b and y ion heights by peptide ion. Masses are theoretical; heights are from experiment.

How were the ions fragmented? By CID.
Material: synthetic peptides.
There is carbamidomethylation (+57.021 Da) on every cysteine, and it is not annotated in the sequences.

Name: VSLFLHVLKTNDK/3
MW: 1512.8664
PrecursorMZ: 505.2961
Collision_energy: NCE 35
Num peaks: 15
187.108 6 b(2)
262.140 3 y(2)
303.166 1 y(5)++
409.243 2 y(7)++
447.260 2 b(4)
477.230 5 y(4)
477.772 8 y(8)++
534.314 10 y(9)++
605.325 2 y(5)
607.848 40 y(10)++
664.390 100 y(11)++
684.388 6 b(12)++
697.403 1 b(6)
707.906 75 y(12)++
718.409 3 y(6)

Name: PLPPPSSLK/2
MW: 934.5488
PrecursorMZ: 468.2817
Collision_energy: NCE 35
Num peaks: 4
211.144 18 b(2)
363.213 100 y(7)++
628.366 3 y(6)
725.419 63 y(7)

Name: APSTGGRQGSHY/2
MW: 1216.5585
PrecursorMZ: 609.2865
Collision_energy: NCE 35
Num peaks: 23
256.129 1 b(3)
319.140 13 y(2)
357.177 3 b(4)
402.691 2 y(7)++
406.172 3 y(3)
414.198 2 b(5)
431.202 4 y(8)++
463.194 4 y(4)
481.726 14 y(9)++
518.750 100 b(11)++
525.242 27 y(10)++
573.768 61 y(11)++
591.252 57 y(5)
627.321 6 b(7)
747.353 2 y(6)
755.379 5 b(8)
804.375 9 y(7)
812.401 4 b(9)
861.396 24 y(8)
899.433 15 b(10)
962.444 13 y(9)
1036.492 2 b(11)
1049.476 20 y(10)